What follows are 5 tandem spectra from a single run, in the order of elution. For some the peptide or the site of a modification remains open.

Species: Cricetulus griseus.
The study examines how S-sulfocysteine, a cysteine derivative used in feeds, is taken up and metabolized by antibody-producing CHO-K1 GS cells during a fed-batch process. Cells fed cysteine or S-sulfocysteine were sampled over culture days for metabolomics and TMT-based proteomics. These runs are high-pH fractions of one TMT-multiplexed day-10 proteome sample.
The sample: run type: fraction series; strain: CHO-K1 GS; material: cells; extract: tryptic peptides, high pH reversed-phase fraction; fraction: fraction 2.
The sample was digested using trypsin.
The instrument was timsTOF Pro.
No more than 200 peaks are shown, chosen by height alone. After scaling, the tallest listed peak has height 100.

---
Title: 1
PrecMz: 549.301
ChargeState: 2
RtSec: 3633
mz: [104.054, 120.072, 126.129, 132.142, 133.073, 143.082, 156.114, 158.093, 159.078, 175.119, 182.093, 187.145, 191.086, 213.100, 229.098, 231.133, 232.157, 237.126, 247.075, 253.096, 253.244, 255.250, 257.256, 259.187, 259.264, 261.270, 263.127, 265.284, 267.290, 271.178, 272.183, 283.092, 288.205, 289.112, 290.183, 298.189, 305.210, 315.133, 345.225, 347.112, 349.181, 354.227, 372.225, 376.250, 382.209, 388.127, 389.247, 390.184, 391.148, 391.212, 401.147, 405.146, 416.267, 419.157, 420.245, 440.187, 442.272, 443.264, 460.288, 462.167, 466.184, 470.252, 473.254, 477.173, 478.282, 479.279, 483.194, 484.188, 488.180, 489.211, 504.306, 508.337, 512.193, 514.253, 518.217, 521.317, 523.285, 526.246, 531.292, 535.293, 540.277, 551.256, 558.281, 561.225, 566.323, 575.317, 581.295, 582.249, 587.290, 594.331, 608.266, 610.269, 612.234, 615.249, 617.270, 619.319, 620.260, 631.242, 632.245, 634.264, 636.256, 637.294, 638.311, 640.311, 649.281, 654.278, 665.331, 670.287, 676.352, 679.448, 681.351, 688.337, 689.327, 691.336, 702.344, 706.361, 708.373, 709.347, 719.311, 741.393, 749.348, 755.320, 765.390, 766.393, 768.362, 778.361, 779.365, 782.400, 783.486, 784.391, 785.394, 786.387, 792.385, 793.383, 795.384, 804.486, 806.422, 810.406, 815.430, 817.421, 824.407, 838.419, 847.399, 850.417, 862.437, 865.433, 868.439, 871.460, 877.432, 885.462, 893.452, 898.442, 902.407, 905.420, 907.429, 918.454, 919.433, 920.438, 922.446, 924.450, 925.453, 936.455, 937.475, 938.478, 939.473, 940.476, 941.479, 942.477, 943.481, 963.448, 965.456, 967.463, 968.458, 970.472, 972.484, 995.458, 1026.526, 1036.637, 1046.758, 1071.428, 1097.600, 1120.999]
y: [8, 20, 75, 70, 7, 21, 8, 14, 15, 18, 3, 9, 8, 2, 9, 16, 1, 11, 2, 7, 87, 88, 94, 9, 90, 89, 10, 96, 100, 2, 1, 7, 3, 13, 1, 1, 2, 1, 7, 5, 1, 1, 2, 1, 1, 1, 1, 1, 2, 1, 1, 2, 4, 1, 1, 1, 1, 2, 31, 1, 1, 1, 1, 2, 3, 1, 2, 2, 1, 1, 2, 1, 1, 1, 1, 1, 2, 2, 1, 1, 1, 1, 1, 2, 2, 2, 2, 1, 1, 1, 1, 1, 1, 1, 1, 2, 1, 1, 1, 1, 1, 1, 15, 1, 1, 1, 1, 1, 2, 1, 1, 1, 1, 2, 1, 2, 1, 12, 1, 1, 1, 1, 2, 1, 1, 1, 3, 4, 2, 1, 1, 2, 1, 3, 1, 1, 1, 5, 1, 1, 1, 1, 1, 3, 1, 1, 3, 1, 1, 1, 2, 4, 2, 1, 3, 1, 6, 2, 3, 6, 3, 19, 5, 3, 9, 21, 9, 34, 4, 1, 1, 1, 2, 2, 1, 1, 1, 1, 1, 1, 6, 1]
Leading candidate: [+304.2071]-SMDATLR (confidence 90%)
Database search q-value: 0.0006
Fragment assignments:
104.054: M immonium
126.129: reporter
132.142: reporter
158.093: y1-NH3
175.119: y1
271.178: y2-NH3
272.183: y2-NH3+i
288.205: y2
372.225: y3-NH3
389.247: y3
442.272: y4-H2O
443.264: y4-NH3
460.288: y4
523.285: b2
558.281: y5-NH3
575.317: y5
638.311: b3
688.337: y6-H2O
689.327: y6-NH3
691.336: b4-H2O
706.361: y6
709.347: b4
782.400: a5
792.385: b5-H2O
810.406: b5
1097.600: precursor

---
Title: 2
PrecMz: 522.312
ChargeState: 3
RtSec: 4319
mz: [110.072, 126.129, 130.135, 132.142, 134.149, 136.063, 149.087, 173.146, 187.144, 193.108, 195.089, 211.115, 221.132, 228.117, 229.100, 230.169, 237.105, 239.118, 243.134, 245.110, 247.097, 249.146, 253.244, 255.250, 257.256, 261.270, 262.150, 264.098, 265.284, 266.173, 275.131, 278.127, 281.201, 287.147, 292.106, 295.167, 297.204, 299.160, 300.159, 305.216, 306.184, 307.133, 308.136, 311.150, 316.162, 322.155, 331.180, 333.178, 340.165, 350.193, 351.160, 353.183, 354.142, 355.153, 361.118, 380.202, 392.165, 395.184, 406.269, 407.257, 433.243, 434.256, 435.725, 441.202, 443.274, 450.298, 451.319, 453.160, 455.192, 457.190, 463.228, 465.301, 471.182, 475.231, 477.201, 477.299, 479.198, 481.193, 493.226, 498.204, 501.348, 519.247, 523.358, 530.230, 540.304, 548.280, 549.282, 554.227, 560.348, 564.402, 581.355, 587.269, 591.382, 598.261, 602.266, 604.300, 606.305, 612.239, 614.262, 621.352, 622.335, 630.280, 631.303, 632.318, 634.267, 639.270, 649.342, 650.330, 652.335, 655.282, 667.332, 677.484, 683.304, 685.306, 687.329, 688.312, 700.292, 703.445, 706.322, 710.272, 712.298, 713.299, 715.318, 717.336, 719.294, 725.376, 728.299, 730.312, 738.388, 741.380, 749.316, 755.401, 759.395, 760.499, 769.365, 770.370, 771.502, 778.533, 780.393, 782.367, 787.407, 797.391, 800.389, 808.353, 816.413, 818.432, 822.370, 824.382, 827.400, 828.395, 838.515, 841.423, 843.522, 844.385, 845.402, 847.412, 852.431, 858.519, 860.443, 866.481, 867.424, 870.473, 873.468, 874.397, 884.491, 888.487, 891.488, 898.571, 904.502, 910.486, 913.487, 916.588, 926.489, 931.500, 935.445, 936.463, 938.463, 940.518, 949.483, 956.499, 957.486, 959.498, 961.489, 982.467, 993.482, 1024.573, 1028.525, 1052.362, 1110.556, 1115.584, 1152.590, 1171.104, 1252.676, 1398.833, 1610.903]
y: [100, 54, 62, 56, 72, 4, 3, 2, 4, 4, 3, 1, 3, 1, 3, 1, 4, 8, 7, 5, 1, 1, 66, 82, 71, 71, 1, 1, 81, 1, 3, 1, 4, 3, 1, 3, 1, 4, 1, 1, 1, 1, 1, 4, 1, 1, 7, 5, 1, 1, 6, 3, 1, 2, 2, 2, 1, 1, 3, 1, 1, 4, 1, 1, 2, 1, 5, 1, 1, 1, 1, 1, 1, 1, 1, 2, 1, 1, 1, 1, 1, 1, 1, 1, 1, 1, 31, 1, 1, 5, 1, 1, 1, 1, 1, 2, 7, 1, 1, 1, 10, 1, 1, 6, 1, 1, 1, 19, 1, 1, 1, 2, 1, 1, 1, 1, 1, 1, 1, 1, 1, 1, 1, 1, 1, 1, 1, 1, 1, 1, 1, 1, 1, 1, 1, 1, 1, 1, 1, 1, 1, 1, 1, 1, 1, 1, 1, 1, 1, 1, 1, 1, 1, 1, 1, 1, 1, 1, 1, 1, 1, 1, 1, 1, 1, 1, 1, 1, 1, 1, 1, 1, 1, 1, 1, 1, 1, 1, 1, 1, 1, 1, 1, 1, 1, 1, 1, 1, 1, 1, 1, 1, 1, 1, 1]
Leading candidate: [+304.2071]-EDTHTLLK[+304.2071] (confidence 99%)
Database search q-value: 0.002
Fragment assignments:
110.072: H immonium
126.129: reporter
130.135: reporter
132.142: reporter
134.149: reporter
305.216: tag ion
354.142: internal-DTH
434.256: b1
451.319: y1
549.282: b2
564.402: y2
622.335: a3
632.318: b3-H2O
650.330: b3
677.484: y3
778.533: y4
898.571: y5-NH3

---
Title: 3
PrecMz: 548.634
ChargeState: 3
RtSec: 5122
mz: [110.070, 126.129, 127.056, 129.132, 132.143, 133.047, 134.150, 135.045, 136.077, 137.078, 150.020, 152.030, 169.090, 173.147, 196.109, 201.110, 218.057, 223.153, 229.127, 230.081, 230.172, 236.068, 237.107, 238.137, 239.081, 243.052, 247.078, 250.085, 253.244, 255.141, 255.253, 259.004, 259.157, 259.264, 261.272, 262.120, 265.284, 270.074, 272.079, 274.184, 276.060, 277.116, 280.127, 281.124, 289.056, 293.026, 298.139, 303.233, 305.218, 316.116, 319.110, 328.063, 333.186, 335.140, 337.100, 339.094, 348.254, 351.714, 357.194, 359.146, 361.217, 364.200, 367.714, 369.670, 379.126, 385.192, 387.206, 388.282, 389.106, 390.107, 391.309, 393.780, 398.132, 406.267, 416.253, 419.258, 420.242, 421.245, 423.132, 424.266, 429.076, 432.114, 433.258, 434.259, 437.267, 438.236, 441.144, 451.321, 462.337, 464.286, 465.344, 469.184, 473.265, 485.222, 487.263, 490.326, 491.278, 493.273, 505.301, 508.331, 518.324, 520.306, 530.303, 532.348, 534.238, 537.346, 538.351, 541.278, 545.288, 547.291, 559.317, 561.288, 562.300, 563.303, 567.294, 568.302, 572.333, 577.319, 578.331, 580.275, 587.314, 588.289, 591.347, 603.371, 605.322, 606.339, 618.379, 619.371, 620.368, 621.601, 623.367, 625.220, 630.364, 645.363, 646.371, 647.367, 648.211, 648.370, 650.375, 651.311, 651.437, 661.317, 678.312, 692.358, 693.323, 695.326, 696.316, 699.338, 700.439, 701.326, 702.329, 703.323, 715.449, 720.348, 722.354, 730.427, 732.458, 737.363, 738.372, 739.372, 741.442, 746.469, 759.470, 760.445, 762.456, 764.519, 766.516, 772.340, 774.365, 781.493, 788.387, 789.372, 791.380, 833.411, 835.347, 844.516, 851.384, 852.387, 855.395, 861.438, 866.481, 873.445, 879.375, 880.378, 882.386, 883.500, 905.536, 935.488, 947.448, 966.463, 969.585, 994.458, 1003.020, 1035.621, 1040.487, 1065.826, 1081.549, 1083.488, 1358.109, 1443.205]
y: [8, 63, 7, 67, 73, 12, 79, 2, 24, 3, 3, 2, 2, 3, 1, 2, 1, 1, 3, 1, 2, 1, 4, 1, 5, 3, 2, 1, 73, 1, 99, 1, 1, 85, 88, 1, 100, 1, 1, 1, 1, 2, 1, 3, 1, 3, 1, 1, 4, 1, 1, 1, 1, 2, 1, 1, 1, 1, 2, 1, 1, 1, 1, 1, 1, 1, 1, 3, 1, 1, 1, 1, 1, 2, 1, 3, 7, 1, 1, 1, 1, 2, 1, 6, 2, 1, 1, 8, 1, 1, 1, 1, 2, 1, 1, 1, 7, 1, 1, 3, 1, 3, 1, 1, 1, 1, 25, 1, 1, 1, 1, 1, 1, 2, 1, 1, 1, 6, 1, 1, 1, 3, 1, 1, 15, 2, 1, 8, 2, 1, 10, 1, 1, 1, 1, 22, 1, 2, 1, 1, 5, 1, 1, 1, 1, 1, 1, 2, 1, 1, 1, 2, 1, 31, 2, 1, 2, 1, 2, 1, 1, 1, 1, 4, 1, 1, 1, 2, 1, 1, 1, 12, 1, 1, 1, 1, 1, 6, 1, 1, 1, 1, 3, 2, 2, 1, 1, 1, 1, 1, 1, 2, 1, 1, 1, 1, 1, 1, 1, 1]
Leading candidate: [+304.2071]-EGNDC[+57.0215]LLSK[+304.2071] (confidence 90%)
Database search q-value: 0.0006
Taxon: Cricetulus griseus
Fragment assignments:
126.129: reporter
129.132: reporter
132.143: reporter
134.150: reporter
406.267: a1
434.259: b1
451.321: y1
473.265: b2-H2O
491.278: b2
538.351: y2
568.302: y7-H2O²⁺
577.319: y7²⁺
587.314: b3-H2O
588.289: b3-NH3
605.322: b3
651.437: y3
692.358: a4
703.323: b4-NH3
720.348: b4
764.519: y4

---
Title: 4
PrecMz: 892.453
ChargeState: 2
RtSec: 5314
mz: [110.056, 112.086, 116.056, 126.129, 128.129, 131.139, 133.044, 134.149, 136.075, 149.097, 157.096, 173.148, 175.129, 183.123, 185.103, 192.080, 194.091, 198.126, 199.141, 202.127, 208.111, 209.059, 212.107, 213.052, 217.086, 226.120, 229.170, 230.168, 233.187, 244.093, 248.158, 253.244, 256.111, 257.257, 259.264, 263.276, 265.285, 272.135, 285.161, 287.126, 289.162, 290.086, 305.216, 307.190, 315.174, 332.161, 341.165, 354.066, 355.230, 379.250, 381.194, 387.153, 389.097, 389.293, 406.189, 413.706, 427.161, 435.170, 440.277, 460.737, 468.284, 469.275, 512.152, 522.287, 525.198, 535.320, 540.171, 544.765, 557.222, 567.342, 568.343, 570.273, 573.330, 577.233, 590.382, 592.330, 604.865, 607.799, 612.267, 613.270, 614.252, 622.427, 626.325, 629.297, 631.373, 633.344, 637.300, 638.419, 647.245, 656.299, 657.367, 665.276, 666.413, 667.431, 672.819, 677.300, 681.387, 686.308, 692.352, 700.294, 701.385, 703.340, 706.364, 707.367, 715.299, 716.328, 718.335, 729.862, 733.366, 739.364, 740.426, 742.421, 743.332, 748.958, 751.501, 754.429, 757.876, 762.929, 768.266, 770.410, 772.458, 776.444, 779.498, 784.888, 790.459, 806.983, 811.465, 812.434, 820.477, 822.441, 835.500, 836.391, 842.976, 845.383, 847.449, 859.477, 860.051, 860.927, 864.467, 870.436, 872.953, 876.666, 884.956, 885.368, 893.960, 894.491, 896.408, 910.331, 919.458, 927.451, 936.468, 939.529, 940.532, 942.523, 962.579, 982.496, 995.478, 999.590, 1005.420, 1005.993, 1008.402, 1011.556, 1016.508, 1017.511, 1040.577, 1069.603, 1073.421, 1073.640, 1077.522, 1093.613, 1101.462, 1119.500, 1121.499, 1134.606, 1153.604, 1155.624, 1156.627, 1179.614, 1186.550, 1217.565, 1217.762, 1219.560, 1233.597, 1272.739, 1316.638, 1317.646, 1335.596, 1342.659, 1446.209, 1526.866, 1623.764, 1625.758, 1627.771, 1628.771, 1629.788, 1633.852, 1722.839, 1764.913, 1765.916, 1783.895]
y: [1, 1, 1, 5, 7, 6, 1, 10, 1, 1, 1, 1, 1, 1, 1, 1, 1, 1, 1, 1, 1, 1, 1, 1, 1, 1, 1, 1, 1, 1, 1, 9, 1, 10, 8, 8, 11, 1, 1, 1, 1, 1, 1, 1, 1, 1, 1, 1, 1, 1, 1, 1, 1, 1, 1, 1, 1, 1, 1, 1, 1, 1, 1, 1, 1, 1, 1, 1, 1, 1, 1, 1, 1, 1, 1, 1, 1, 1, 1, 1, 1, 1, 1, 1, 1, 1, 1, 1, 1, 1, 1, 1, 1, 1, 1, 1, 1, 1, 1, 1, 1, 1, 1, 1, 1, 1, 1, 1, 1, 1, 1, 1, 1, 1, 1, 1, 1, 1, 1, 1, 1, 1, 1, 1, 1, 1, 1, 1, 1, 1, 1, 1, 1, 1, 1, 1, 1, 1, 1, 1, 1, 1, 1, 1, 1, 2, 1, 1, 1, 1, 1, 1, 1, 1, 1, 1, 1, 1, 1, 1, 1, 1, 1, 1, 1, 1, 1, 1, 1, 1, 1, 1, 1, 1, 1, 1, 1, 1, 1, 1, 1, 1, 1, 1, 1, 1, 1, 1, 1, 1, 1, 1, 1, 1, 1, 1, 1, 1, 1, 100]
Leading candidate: [+304.2071]-YVVLC[+57.0215]ESPQDNR (confidence 60%)
Fragment assignments:
112.086: R-NH3 immonium
126.129: reporter
128.129: reporter
131.139: reporter
133.044: C(cam) immonium
134.149: reporter
136.075: Y immonium
272.135: y2-NH3
289.162: y2
305.216: tag ion
440.277: a1
468.284: b1
567.342: b2
568.343: b2+i
612.267: y5-NH3
613.270: y5-NH3+i
629.297: y5
638.419: a3
666.413: b3
716.328: y6
751.501: a4
779.498: b4
845.383: y7
939.529: b5
940.532: b5+i
1005.420: y8
1101.462: y9-NH3
1155.624: b7
1156.627: b7+i
1217.565: y10
1316.638: y11
1783.895: precursor

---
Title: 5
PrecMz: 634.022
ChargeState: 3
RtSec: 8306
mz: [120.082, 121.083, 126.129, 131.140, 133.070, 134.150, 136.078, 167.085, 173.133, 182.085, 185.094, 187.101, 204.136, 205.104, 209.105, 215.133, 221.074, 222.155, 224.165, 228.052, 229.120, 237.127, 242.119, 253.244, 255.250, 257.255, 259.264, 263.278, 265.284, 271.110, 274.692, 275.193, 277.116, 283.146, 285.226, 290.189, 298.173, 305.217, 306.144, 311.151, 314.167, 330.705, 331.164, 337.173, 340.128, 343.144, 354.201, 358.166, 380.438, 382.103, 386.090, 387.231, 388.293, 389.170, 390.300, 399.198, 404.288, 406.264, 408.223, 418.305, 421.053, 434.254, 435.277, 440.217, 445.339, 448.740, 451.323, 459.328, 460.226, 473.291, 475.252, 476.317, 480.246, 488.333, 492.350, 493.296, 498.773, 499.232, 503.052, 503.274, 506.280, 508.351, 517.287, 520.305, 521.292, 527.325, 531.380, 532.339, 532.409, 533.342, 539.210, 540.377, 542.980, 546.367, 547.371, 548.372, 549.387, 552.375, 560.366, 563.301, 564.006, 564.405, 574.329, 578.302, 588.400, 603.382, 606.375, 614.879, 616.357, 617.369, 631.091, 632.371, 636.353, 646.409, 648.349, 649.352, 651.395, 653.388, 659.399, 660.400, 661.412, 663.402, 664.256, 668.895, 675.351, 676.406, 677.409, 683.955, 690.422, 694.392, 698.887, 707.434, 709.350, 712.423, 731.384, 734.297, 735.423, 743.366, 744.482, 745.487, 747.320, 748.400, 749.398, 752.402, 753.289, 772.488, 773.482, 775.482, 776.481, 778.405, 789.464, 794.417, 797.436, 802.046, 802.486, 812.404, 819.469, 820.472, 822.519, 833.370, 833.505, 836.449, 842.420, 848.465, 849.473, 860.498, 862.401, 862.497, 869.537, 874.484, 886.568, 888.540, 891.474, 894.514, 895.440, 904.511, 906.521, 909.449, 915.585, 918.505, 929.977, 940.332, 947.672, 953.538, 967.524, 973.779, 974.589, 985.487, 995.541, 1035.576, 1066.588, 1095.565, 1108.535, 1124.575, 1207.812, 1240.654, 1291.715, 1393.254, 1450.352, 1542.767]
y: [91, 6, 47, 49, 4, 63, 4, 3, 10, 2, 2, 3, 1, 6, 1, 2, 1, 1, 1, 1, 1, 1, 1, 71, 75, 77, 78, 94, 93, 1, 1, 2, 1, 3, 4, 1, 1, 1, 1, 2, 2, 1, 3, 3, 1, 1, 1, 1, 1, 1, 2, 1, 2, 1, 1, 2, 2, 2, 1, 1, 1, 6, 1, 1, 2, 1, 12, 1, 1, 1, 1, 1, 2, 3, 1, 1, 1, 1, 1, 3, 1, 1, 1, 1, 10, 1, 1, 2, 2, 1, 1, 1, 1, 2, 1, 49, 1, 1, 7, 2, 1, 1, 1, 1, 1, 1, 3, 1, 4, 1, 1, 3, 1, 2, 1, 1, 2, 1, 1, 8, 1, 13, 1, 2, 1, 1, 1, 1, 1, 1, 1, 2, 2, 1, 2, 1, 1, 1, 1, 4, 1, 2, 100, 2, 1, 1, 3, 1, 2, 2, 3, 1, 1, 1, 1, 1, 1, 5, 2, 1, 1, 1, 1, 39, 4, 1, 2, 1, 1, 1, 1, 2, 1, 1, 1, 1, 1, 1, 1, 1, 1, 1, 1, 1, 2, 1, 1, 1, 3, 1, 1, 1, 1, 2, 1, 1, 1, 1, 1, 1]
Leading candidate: [+304.2071]-ESLDVFELDPK[+304.2071] (confidence 99%)
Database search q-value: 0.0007
Taxon: Cricetulus griseus
Fragment assignments:
120.082: F immonium
126.129: reporter
131.140: reporter
134.150: reporter
274.692: y2²⁺
406.264: a1
434.254: b1
451.323: y1
475.252: internal-LDVF
493.296: a2
503.274: b2-H2O
521.292: b2
548.372: y2
606.375: a3
616.357: b3-H2O
663.402: y3
731.384: b4-H2O
749.398: b4
776.481: y4
820.472: a5
848.465: b5
849.473: b5+i
995.541: b6
1035.576: y6-NH3
1124.575: b7